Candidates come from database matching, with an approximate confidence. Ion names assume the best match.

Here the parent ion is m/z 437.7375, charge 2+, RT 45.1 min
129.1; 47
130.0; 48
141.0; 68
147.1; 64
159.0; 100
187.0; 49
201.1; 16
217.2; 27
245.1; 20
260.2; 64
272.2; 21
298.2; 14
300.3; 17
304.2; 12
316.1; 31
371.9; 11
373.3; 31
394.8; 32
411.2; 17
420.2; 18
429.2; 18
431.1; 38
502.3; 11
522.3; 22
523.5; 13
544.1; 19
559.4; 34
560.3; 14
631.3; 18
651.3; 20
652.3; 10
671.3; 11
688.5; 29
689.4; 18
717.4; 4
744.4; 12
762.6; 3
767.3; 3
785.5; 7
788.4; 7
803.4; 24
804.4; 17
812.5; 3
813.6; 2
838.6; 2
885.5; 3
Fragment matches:
147.1  y(1)
260.2  y(2)
373.3  y(3)
559.4  y(4)
688.5  y(5)
803.4  y(6)
187.0  b(2)
316.1  b(3)
502.3  b(4)
129.1  y(1)-H2O
130.0  y(1)-NH3
671.3  y(5)-NH3
785.5  y(6)-H2O
298.2  b(3)-H2O
560.3  y(4) isotope
Call: ADEWLLK, 99%
Theoretical neutral mass: 873.4596 Da | Share of listed intensity explained: 45% | Backbone bonds with an ion: 6 of 6 | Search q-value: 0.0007

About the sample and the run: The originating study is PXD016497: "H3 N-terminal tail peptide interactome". The sample was sourced from Xenopus laevis. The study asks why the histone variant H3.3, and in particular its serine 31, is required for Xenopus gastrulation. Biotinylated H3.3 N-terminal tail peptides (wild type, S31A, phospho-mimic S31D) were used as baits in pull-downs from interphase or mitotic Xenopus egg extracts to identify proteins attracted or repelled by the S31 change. Experimental condition: material: egg extract; extract: biotinylated H3.3 N-terminal tail peptide pull-down, streptavidin beads. Protease: trypsin. The peptide ions were fragmented by HCD; the mass spectrometer was Orbitrap Fusion. Fragment tolerance: 0.5 m/z.